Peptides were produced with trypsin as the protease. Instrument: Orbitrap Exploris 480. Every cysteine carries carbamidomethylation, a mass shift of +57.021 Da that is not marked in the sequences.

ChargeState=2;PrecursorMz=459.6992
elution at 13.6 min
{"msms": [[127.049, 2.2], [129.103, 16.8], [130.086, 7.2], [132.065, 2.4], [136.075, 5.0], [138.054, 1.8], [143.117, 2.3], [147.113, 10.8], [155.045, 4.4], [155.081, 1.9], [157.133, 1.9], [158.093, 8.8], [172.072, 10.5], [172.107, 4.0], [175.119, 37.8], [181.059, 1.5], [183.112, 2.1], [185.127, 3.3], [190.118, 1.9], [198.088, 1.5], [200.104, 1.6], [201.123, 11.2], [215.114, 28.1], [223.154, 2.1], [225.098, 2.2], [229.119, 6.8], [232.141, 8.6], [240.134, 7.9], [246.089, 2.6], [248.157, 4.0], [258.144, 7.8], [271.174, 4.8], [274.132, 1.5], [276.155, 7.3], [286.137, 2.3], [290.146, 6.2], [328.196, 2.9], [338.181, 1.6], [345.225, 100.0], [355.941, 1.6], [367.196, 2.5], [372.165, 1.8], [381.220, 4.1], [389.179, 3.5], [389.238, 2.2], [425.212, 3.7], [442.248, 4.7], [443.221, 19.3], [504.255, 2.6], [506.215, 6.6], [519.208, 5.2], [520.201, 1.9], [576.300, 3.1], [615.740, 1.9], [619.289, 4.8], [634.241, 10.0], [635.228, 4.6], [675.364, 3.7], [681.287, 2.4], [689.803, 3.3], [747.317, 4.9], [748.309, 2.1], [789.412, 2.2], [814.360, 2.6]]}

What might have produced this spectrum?
GNIDNDDR
Confidence: high

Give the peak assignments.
{"175.119": "y1", "290.146": "y2", "519.208": "y4", "634.241": "y5", "747.317": "y6", "172.072": "b2", "158.093": "y1-NH3", "155.045": "b2-NH3"}

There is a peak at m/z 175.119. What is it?
The peak at m/z 175.119 comes from y1, that is, the last residue (R), charge 1+.

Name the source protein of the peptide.
Complement C3 (LOC127354389, A0A8C4HN87), residues 1496 to 1503; number of other genes with the same peptide: 1.